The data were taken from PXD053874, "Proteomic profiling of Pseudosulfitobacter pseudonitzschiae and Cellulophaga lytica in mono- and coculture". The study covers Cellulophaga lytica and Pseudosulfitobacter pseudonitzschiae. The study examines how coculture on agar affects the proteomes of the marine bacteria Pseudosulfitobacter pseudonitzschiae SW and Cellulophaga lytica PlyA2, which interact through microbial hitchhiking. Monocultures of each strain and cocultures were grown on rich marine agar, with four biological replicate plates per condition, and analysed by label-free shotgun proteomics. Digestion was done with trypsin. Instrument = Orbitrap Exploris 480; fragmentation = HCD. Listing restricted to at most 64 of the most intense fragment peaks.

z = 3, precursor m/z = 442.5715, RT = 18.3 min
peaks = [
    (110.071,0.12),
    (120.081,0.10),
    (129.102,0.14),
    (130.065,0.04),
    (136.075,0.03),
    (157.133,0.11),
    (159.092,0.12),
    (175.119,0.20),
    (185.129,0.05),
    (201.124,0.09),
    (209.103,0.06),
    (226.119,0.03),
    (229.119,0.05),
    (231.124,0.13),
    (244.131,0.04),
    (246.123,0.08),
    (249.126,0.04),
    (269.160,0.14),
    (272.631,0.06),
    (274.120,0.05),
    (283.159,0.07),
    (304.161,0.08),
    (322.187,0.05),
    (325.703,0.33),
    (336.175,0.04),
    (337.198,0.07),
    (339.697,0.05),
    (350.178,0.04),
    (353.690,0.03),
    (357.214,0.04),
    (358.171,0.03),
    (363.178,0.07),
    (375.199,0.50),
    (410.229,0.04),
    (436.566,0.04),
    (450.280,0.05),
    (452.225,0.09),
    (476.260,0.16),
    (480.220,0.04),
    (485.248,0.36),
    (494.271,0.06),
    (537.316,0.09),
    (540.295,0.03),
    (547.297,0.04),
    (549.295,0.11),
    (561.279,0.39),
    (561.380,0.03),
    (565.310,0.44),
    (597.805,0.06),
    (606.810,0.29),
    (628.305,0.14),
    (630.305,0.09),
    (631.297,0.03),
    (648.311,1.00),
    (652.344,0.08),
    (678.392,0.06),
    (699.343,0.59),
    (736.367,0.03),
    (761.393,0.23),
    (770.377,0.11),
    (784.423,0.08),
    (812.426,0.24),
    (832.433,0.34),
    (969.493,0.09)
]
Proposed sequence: LDKHAISWAER [0.99]
Modifications: none; Molecular formula: C59H92N18O17; Backbone bonds with an ion: 10 of 10; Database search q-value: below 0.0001; Protein match: Small ribosomal subunit protein bS6 (rpsF, F0RHN7); Residues: 93-103; Observed mass: 1324.693 Da; Order not fixed by the main ion series: none
Peaks accounted for: 110.071: imm(H); 157.133: int AI-CO; 159.092: imm(W); 175.119: y(1); 185.129: int AI; 201.124: a(2); 209.103: int HA; 229.119: b(2); 244.131: int DK; 246.123: int SW-CO; 272.631: y(4)-NH3++; 274.120: int SW; 283.159: b(5)++; 304.161: y(2); 322.187: int HAI; 337.198: int KHA; 339.697: b(6)++; 357.214: b(3); 358.171: y(3)-NH3; 375.199: y(3); 436.566: p-H2O+++; 450.280: int KHAI; 452.225: int DKHA; 476.260: b(8)++; 485.248: y(8)++; 494.271: b(4); 537.316: a(5); 540.295: y(9)-H2O++; 547.297: b(5)-H2O; 549.295: y(9)++; 561.279: y(4); 565.310: b(5); 597.805: y(10)-H2O++; 606.810: y(10)++; 630.305: y(5)-H2O; 648.311: y(5); 678.392: b(6); 761.393: y(6); 832.433: y(7); 969.493: y(8)